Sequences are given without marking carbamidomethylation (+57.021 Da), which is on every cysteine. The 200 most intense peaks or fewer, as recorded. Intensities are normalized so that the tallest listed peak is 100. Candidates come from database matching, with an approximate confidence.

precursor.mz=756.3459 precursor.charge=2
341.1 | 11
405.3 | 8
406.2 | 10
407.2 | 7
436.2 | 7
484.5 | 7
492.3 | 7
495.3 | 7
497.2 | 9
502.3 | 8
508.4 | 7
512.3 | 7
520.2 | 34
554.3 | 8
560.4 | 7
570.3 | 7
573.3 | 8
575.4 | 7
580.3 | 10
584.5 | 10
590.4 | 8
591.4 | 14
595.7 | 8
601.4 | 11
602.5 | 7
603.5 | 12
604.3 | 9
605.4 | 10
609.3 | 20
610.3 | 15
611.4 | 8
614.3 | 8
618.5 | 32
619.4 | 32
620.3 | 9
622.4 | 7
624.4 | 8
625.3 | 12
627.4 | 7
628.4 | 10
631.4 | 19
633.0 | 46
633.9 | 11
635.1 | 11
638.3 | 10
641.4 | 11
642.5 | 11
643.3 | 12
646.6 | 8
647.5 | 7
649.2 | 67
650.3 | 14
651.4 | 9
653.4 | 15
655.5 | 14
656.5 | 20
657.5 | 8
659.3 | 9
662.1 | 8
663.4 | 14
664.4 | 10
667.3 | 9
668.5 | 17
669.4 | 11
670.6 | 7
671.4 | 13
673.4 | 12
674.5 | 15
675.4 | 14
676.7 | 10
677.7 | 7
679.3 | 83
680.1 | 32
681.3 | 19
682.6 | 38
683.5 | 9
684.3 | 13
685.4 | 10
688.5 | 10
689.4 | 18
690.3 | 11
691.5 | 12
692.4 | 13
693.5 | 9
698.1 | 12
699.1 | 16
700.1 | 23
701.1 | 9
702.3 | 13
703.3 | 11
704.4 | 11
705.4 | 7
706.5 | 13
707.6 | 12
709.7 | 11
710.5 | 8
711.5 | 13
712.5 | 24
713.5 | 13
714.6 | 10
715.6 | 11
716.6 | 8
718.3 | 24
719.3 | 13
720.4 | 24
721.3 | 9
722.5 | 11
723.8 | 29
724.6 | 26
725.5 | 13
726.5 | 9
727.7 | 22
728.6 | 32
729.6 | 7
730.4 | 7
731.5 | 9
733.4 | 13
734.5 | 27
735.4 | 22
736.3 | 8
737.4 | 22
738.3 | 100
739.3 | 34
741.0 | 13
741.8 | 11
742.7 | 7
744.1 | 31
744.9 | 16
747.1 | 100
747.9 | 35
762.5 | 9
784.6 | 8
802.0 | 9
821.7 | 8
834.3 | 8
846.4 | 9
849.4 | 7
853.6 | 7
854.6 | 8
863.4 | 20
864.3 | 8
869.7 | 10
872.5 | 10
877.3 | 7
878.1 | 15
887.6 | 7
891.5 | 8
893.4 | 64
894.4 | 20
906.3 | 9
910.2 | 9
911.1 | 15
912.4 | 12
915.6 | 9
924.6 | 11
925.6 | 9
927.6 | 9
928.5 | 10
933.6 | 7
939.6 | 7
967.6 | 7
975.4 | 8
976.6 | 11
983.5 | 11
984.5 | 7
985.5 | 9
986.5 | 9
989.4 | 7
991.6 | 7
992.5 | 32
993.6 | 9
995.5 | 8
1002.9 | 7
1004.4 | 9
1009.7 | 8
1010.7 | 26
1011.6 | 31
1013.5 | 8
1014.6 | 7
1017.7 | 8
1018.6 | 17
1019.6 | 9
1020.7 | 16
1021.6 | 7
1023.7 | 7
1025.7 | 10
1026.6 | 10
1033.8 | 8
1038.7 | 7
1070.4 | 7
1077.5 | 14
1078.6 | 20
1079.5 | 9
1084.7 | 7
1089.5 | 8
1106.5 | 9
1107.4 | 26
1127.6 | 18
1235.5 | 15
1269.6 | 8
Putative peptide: LYQDVMLENYSH
Confidence: very high
Modifications: none
Chemical formula: C67H98N16O22S
Calculated mass: 1510.6762 Da
Error: +0.7 ppm
Cleavages seen: 6 of 11
Specificity: one end was not made by the enzyme
Residues whose order the peaks leave open: L1-Y2, D4-V5, M6-L7, E8-N9, S11-H12
Marked peaks: 406.2 (y_3), 649.2 (y_5), 893.4 (y_7), 1107.4 (y_9), 1235.5 (y_10), 618.5 (y_10 2+), 619.4 (b_5), 863.4 (b_7), 1106.5 (b_9), 1269.6 (b_10), 846.4 (b_7-NH3), 492.3 (a_4), 520.2 (y_4 or b_4), 975.4 (b_8-NH3 or y_8-NH3), 992.5 (y_8 or b_8), 747.1 (prec-H2O 2+), 620.3 (b_5 isotope), 650.3 (y_5 isotope), 864.3 (b_7 isotope), 894.4 (y_7 isotope)

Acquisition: Experimental condition: run type: standard; material: synthetic tryptic peptide pool. Fragment spectra were generated by CID and measured on Orbitrap Fusion ETD. Fragment tolerance: 0.5 m/z. Material: synthetic peptides.